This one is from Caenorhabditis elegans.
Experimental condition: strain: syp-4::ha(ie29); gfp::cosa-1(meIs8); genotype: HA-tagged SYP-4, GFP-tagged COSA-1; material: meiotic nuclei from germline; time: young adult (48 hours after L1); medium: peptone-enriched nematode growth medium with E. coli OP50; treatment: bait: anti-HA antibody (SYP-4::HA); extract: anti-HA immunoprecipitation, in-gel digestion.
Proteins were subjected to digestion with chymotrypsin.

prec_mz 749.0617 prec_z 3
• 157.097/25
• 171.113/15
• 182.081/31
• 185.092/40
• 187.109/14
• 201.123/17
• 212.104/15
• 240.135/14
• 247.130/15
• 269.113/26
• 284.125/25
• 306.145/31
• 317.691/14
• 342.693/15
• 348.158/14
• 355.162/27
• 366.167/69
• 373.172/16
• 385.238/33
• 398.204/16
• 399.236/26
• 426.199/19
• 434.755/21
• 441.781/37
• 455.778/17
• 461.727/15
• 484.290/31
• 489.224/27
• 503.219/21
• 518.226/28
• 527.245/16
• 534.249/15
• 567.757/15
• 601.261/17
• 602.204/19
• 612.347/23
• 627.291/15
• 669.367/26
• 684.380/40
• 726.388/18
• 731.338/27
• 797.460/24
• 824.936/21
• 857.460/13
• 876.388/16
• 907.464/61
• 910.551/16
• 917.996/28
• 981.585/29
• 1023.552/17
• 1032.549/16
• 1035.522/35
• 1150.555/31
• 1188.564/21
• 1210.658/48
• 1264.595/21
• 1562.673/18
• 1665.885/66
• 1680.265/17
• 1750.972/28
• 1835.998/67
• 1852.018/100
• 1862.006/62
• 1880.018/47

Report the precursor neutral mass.
M = (m/z − 1.00728) × 3 = 2244.163 Da.

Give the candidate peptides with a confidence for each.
{"KNGRVEIIANDQGNRITPSY": "99%"}

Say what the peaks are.
182.081 (y(1)), 269.113 (y(2)), 366.167 (y(3)), 907.464 (y(8)), 1035.522 (y(9)), 1150.555 (y(10)), 1264.595 (y(11)), 684.380 (b(6)), 342.693 (b(6)++), 797.460 (b(7)), 399.236 (b(7)++), 910.551 (b(8)), 455.778 (b(8)++), 981.585 (b(9)), 1210.658 (b(11)), 1665.885 (b(15)), 1880.018 (b(17)), 1032.549 (b(19)++), 348.158 (y(3)-H2O), 824.936 (b(15)-NH3++), 1862.006 (b(17)-H2O), 1023.552 (b(19)-H2O++), 1852.018 (a(17)), 157.097 (internal-PS-CO), 185.092 (internal-PS)

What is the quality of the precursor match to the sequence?
Using the theoretical m/z of 749.0610, one obtains an error of +1.0 ppm.

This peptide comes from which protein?
Heat shock 70 kDa protein C (hsp-3, P27420), residues 51 to 70; number of other genes with the same peptide: 1.

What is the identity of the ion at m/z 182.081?
m/z 182.081 is due to y(1), that is, the last residue (Y), charge 1+.

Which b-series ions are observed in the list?
b6, b7, b8, b9, b11, b15, b17 and b19.